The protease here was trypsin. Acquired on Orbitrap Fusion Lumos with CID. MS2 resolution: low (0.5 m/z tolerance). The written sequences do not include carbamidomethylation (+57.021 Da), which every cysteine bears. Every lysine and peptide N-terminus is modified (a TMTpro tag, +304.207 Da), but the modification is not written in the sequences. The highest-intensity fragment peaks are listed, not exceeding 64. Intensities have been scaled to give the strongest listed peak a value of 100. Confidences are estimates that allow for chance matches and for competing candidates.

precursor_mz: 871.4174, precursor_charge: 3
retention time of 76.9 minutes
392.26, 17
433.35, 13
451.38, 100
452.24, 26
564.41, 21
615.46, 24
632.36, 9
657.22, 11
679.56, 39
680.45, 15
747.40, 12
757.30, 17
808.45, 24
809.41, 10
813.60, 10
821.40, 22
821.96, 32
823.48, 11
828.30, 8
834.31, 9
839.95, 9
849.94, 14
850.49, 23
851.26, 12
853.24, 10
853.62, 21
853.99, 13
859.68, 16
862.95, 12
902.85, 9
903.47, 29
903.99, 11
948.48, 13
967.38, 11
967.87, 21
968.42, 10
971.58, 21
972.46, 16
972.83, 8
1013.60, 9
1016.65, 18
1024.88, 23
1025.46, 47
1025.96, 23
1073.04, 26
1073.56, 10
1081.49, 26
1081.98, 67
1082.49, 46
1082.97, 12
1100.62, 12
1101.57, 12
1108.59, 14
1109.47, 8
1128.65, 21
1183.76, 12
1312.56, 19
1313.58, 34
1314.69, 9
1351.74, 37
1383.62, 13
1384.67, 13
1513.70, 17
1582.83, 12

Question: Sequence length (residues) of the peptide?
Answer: Number of residues: 17.

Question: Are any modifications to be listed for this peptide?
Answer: No modification to report.

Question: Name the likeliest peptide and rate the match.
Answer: {"QQADSNCGFAEEYEDLK": 0.99}

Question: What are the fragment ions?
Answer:
433.35,b1 or y1-H2O
451.38,y1
452.24,y1 iso1
564.41,y2
615.46,y7^2 or b3-NH3
632.36,b3
679.56,y3
680.45,y3 iso1
747.40,b4
808.45,y4
809.41,y4 iso1
821.40,b12^2
834.31,b5
902.85,b13^2
948.48,b6
967.38,b14^2
971.58,y5
972.46,y5 iso1
1024.88,b15^2
1081.49,b16^2 or y16-H2O^2
1100.62,y6
1108.59,b7
1109.47,b7 iso1
1312.56,b9
1383.62,b10
1384.67,b10 iso1